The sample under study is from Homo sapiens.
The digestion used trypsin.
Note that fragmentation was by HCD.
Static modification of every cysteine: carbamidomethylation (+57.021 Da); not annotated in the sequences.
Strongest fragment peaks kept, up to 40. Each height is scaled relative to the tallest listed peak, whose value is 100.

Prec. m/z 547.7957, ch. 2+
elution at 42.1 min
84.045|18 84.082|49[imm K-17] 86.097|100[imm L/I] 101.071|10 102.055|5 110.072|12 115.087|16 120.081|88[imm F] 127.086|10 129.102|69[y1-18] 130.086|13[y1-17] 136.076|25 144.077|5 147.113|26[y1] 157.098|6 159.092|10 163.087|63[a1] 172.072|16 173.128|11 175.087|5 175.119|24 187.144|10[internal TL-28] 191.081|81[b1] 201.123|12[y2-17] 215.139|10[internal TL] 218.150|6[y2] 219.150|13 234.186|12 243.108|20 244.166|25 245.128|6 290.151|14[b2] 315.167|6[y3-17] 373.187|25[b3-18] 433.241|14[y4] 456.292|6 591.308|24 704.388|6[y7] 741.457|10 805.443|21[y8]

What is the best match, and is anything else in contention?
[Carbamyl]-FVTLSATNAK
Probability correct: 99%